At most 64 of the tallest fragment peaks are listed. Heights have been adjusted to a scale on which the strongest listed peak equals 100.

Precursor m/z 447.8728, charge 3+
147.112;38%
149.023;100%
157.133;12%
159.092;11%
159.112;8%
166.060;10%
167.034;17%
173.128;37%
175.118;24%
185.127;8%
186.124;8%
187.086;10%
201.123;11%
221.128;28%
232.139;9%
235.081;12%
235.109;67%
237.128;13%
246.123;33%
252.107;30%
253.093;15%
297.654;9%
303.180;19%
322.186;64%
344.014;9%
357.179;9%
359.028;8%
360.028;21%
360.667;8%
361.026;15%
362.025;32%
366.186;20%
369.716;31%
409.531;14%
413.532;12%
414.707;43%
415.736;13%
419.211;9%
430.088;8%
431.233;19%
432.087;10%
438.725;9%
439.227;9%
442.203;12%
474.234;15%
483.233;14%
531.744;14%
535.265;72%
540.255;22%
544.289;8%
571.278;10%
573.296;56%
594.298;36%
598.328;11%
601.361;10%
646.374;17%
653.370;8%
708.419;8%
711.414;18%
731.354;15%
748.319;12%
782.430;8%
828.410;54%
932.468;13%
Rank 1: DFNHPHYQAGR 99%
Chemical formula: C59H80N20O17 | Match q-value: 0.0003 | Protein: Cytosolic non-specific dipeptidase (Cndp2, G3I692) | Species: Cricetulus griseus | Observed mass: 1340.597 Da | Peptide ends: one end was not made by the enzyme
Annotated peaks:
m/z 175.118: y1
m/z 232.139: y2
m/z 235.109: a2
m/z 297.654: y5++
m/z 303.180: y3
m/z 366.186: y6++
m/z 409.531: y10+++
m/z 414.707: y7++
m/z 431.233: y4
m/z 442.203: p-NH3+++
m/z 483.233: y8++
m/z 531.744: y9-NH3++
m/z 540.255: y9++
m/z 594.298: y5
m/z 731.354: y6
m/z 748.319: b6
m/z 828.410: y7

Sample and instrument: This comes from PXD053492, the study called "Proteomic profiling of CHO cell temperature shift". The sample was taken from Cricetulus griseus. The sample: strain: CHO-K1 (monoclonal antibody producing); material: cells; medium: SFM-II; treatment: temperature shift to 31 °C. Enzymatic digestion was performed using trypsin. Setup: Orbitrap Eclipse, HCD.